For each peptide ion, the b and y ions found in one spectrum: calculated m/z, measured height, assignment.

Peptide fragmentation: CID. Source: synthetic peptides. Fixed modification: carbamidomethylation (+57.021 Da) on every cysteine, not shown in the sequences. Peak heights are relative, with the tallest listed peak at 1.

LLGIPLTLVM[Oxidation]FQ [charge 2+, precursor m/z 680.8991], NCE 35
227.18 , 0.09 <b2>
284.20 , 0.08 <b3>
294.14 , 0.12 <y2>
397.28 , 0.23 <b4>
441.18 , 0.18 <y3>
494.33 , 0.06 <b5>
540.25 , 0.55 <y4>
607.42 , 0.36 <b6>
653.33 , 1.00 <y5>
708.47 , 0.16 <b7>
754.38 , 0.17 <y6>
821.55 , 0.57 <b8>
867.46 , 0.01 <y7>
920.62 , 0.13 <b9>
964.52 , 0.60 <y8>
1067.65 , 0.14 <b10>
1214.72 , 0.17 <b11>

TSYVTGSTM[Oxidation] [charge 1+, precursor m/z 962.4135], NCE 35
354.13 , 0.01 <y3>
411.15 , 0.19 <y4>
451.22 , 0.03 <b4>
512.20 , 1.00 <y5>
552.27 , 0.11 <b5>
609.29 , 0.27 <b6>
611.27 , 0.39 <y6>
696.32 , 0.30 <b7>
774.33 , 0.48 <y7>
797.37 , 0.37 <b8>
861.37 , 0.04 <y8>

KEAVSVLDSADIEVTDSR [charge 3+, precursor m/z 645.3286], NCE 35
239.62 , 0.03 <y4^2+>
258.14 , 0.03 <b2>
262.15 , 0.24 <y2>
289.15 , 0.03 <y5^2+>
307.68 , 0.01 <b6^2+>
329.18 , 0.04 <b3>
353.67 , 0.03 <y6^2+>
364.22 , 0.02 <b7^2+>
377.18 , 0.44 <y3>
410.21 , 0.12 <y7^2+>
421.73 , 0.04 <b8^2+>
428.25 , 0.18 <b4>
465.25 , 0.13 <b9^2+>
467.73 , 0.03 <y8^2+>
478.23 , 0.68 <y4>
500.77 , 0.16 <b10^2+>
503.25 , 0.07 <y9^2+>
515.28 , 0.11 <b5>
546.76 , 0.07 <y10^2+>
558.28 , 0.38 <b11^2+>
577.29 , 0.76 <y5>
604.28 , 0.10 <y11^2+>
614.35 , 0.59 <b6>
660.82 , 0.04 <y12^2+>
679.35 , 0.51 <b13^2+>
706.34 , 1.00 <y6>
710.35 , 0.02 <y13^2+>
727.43 , 0.07 <b7>
728.88 , 0.23 <b14^2+>
753.87 , 0.04 <y14^2+>
779.40 , 0.62 <b15^2+>
819.42 , 0.17 <y7>
836.92 , 0.33 <b16^2+>
838.92 , 0.10 <y16^2+>
842.46 , 0.12 <b8>
880.43 , 0.11 <b17^2+>
903.44 , 0.08 <y17^2+>
929.49 , 0.03 <b9>
934.45 , 0.30 <y8>
1000.53 , 0.06 <b10>
1005.48 , 0.06 <y9>
1092.52 , 0.02 <y10>
1115.56 , 0.14 <b11>
1207.54 , 0.02 <y11>
1228.64 , 0.04 <b12>

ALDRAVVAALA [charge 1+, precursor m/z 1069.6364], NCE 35
456.26 , 0.05 <b4>
527.29 , 0.02 <b5>
543.35 , 0.02 <y6>
614.39 , 0.04 <y7>
626.36 , 0.05 <b6>
725.43 , 0.07 <b7>
770.49 , 1.00 <y8>
796.47 , 0.09 <b8>
867.50 , 0.19 <b9>
885.52 , 0.08 <y9>
980.59 , 0.31 <b10>
998.60 , 0.38 <y10>

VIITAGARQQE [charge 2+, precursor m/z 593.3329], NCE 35
213.16 , 0.16 <b2>
276.12 , 0.08 <y2>
326.24 , 0.12 <b3>
380.19 , 0.02 <y7^2+>
391.75 , 0.02 <b8^2+>
404.18 , 0.09 <y3>
427.29 , 0.12 <b4>
430.71 , 0.05 <y8^2+>
455.78 , 0.07 <b9^2+>
487.26 , 0.52 <y9^2+>
498.33 , 0.30 <b5>
519.81 , 0.60 <b10^2+>
543.80 , 0.15 <y10^2+>
555.35 , 0.12 <b6>
560.28 , 0.32 <y4>
626.39 , 0.10 <b7>
631.32 , 0.15 <y5>
688.34 , 1.00 <y6>
759.37 , 0.38 <y7>
782.49 , 0.41 <b8>
860.42 , 0.49 <y8>
910.55 , 0.27 <b9>
973.51 , 0.35 <y9>
1038.61 , 0.10 <b10>

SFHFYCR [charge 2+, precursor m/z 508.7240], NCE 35
235.11 , 0.02 <b2>
335.15 , 0.02 <y2>
372.17 , 0.14 <b3>
391.67 , 1.00 <y5^2+>
465.21 , 0.04 <y6^2+>
498.21 , 0.18 <y3>
519.24 , 0.04 <b4>
645.28 , 0.44 <y4>
682.30 , 0.02 <b5>
782.34 , 0.14 <y5>
842.33 , 0.02 <b6>

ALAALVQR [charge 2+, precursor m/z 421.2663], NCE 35
175.12 , 0.40 <y1>
185.13 , 0.42 <b2>
256.17 , 0.24 <b3>
258.17 , 0.03 <y4^2+>
293.69 , 0.02 <y5^2+>
303.18 , 0.46 <y2>
327.20 , 0.26 <b4>
329.21 , 0.20 <y6^2+>
385.75 , 0.11 <y7^2+>
402.25 , 0.80 <y3>
440.29 , 0.37 <b5>
515.33 , 0.48 <y4>
539.36 , 0.20 <b6>
586.37 , 0.35 <y5>
657.40 , 1.00 <y6>
667.41 , 0.16 <b7>

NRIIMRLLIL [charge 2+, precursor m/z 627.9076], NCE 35
245.19 , 0.08 <y2>
271.15 , 0.03 <b2>
314.23 , 0.02 <y5^2+>
358.27 , 0.05 <y3>
384.24 , 0.09 <b3>
436.29 , 0.09 <y7^2+>
449.28 , 0.02 <b7^2+>
471.35 , 0.20 <y4>
492.84 , 1.00 <y8^2+>
497.32 , 0.44 <b4>
505.82 , 0.23 <b8^2+>
562.36 , 0.49 <b9^2+>
570.89 , 0.06 <y9^2+>
784.46 , 0.02 <b6>
871.58 , 0.03 <y7>
897.55 , 0.06 <b7>
1010.63 , 0.09 <b8>
1123.71 , 0.02 <b9>

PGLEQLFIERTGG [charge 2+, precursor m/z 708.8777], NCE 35
268.17 , 0.09 <b3>
316.67 , 0.01 <y6^2+>
390.21 , 0.20 <y4>
397.21 , 0.26 <b4>
446.75 , 0.02 <y8^2+>
510.78 , 0.02 <y9^2+>
519.25 , 0.44 <y5>
525.27 , 0.17 <b5>
575.30 , 0.03 <y10^2+>
592.33 , 0.32 <b10^2+>
631.84 , 0.05 <y11^2+>
632.34 , 0.46 <y6>
638.35 , 0.27 <b6>
642.85 , 0.18 <b11^2+>
660.35 , 0.02 <y12^2+>
671.36 , 0.14 <b12^2+>
779.40 , 1.00 <y7>
785.42 , 0.18 <b7>
892.49 , 0.48 <y8>
898.50 , 0.17 <b8>
1020.55 , 0.42 <y9>
1027.55 , 0.12 <b9>
1149.59 , 0.19 <y10>
1183.65 , 0.04 <b10>
1262.67 , 0.06 <y11>
1319.70 , 0.05 <y12>

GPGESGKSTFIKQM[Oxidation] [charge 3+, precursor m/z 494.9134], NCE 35
155.08 , 0.05 <b2>
212.10 , 0.03 <b3>
268.15 , 0.05 <y4^2+>
294.11 , 0.02 <y2>
341.15 , 0.23 <b4>
392.21 , 0.09 <y6^2+>
401.19 , 0.07 <b9^2+>
422.21 , 0.23 <y3>
428.18 , 0.06 <b5>
435.72 , 0.06 <y7^2+>
474.72 , 0.17 <b10^2+>
528.28 , 0.12 <y9^2+>
531.27 , 0.05 <b11^2+>
535.29 , 0.36 <y4>
571.80 , 0.60 <y10^2+>
595.31 , 0.04 <b12^2+>
613.29 , 0.10 <b7>
636.32 , 0.14 <y11^2+>
659.34 , 0.07 <b13^2+>
664.83 , 1.00 <y12^2+>
682.36 , 0.20 <y5>
700.33 , 0.02 <b8>
783.41 , 0.07 <y6>
801.37 , 0.08 <b9>
870.44 , 0.02 <y7>
948.44 , 0.03 <b10>

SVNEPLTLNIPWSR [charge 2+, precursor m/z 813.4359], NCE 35
301.15 , 0.01 <b3>
430.19 , 0.07 <b4>
448.23 , 0.02 <y3>
527.25 , 0.01 <b5>
545.28 , 1.00 <y4>
598.84 , 0.14 <y10^2+>
640.33 , 0.04 <b6>
658.37 , 0.09 <y5>
663.36 , 0.03 <y11^2+>
720.39 , 0.12 <y12^2+>
741.38 , 0.06 <b7>
772.41 , 0.19 <y6>
854.46 , 0.06 <b8>
885.49 , 0.13 <y7>
968.50 , 0.05 <b9>
986.54 , 0.12 <y8>
1081.59 , 0.50 <b10>
1099.63 , 0.02 <y9>
1178.64 , 0.02 <b11>
1196.68 , 0.46 <y10>
1325.72 , 0.03 <y11>
1451.75 , 0.02 <b13>

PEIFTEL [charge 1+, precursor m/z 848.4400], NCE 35
261.14 , 0.02 <y2>
340.19 , 0.31 <b3>
362.19 , 0.06 <y3>
487.26 , 0.33 <b4>
509.26 , 0.12 <y4>
588.30 , 0.25 <b5>
622.34 , 0.13 <y5>
717.35 , 1.00 <b6>

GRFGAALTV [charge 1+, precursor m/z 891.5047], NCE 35
361.20 , 0.14 <b3>
489.26 , 0.14 <b5>
560.29 , 0.29 <b6>
673.38 , 0.43 <b7>
678.38 , 0.21 <y7>
774.43 , 1.00 <b8>
834.48 , 0.14 <y8>

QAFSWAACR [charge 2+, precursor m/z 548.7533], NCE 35
175.12 , 0.04 <y1>
200.10 , 0.06 <b2>
332.16 , 0.01 <y5^2+>
335.15 , 0.24 <y2>
347.17 , 0.12 <b3>
375.67 , 0.05 <y6^2+>
406.19 , 0.50 <y3>
434.20 , 0.04 <b4>
449.21 , 0.10 <y7^2+>
477.22 , 1.00 <y4>
620.28 , 0.04 <b5>
663.30 , 0.30 <y5>
691.32 , 0.04 <b6>
750.34 , 0.33 <y6>
762.36 , 0.03 <b7>
897.40 , 0.28 <y7>
922.39 , 0.02 <b8>
968.44 , 0.02 <y8>